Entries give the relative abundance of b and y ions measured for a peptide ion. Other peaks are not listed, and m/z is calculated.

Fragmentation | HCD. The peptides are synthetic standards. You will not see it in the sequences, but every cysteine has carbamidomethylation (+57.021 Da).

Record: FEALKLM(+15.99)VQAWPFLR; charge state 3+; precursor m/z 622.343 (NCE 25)
175.119 2 y1
266.666 7 y4++
277.118 26 b2
348.155 6 b3
359.705 5 y5++
425.231 1 b7++
459.253 1 y7++
461.239 1 b4
532.324 40 y4
538.794 7 b9++
574.313 9 b10++
667.352 4 b11++
702.895 8 y11++
718.404 14 y5
759.437 16 y12++
789.441 20 y6
794.955 100 y13++
849.454 4 b7
859.477 18 y14++
917.499 6 y7
948.522 5 b8
1076.581 1 b9
1147.618 10 b10
1276.687 1 y10

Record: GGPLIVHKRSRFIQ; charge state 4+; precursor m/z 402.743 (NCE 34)
115.050 21 b2
147.076 10 y1
212.103 2 b3
260.160 1 y2
268.169 2 b8+++
357.877 3 y8+++
390.900 4 y9+++
403.735 2 y6++
428.595 4 y10+++
466.289 7 y11+++
467.783 10 y7++
498.640 3 y12+++
536.312 31 y8++
563.330 7 y4
585.846 77 y9++
642.388 100 y10++
650.362 3 y5
698.930 69 y11++
934.558 1 y7

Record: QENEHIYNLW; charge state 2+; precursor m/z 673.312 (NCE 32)
205.097 100 y1
258.108 6 b2
318.181 32 y2
319.630 3 b5++
372.151 3 b3
376.172 6 b6++
457.704 4 b7++
501.194 3 b4
514.725 14 b8++
544.762 5 y8++
595.287 2 y4
638.253 35 b5
751.337 39 b6
914.400 19 b7
1028.443 39 b8
1088.516 3 y8
1141.527 15 b9

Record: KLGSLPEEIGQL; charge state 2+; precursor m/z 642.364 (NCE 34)
132.102 24 y1
242.186 6 b2
260.160 18 y2
298.692 3 b6++
299.208 5 b3
317.182 18 y3
363.213 5 b7++
386.240 8 b4
427.735 14 b8++
430.266 5 y4
499.324 67 b5
512.787 3 b10++
559.309 2 y5
596.377 4 b6
725.419 26 b7
785.404 13 y7
854.462 100 b8
898.488 1 y8
967.546 37 b9
1024.567 21 b10
1152.626 7 b11

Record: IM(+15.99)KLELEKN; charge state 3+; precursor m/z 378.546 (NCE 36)
133.061 91 y1
195.114 35 b3++
261.127 25 b2
261.156 100 y2
389.222 44 b3
390.198 33 y3
437.241 15 b7++
502.306 5 b4
503.282 20 y4
631.348 22 b5
632.325 20 y5
745.409 24 y6
873.504 4 y7

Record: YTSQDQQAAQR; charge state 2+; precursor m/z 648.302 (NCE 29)
175.119 17 y1
265.118 35 b2
303.178 21 y2
352.150 1 b3
374.215 34 y3
445.252 42 y4
472.731 9 y8++
480.209 6 b4
516.247 37 y9++
566.771 42 y10++
573.310 37 y5
595.236 11 b5
701.369 46 y6
723.294 2 b6
816.396 100 y7
851.353 2 b7
922.390 2 b8
944.454 35 y8
993.427 2 b9
1031.486 82 y9
1132.534 10 y10

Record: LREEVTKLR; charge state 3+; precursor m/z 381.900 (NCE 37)
175.119 43 y1
208.653 2 y3++
259.176 4 y4++
270.192 22 b2
288.203 41 y2
399.235 65 b3
416.298 42 y3
517.346 71 y4
528.278 100 b4
616.414 8 y5
627.346 8 b5
728.394 1 b6
745.457 2 y6

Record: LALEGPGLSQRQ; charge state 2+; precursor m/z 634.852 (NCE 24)
147.076 100 y1
185.128 37 b2
298.213 26 b3
303.178 5 y2
393.217 11 y7++
421.728 16 y8++
427.255 32 b4
431.236 11 y3
484.277 16 b5
486.249 11 y9++
518.268 37 y4
542.791 58 y10++
561.817 11 b11++
578.309 11 y11++
631.352 5 y5
751.435 16 b8
785.426 68 y7
842.448 79 y8
971.490 32 y9
1084.575 11 y10
1122.627 11 b11

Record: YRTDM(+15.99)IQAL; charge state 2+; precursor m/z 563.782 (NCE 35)
132.102 36 y1
203.139 25 y2
268.627 3 b4++
320.172 4 b2
331.198 2 y3
342.145 29 b5++
398.687 6 b6++
462.716 3 b7++
498.234 3 b8++
536.246 29 b4
683.282 100 b5
796.366 39 b6
924.424 36 b7
995.461 10 b8

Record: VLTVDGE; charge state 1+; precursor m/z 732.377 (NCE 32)
148.060 17 y1
205.082 24 y2
213.160 100 b2
314.207 97 b3
320.109 53 y3
413.276 5 b4
419.177 17 y4
520.225 20 y5
528.303 9 b5
633.309 6 y6

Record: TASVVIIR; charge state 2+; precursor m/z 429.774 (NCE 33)
173.092 32 b2
175.119 22 y1
250.681 1 y4++
260.124 6 b3
288.203 7 y2
401.287 21 y3
500.355 54 y4
599.424 21 y5
686.456 100 y6
757.493 12 y7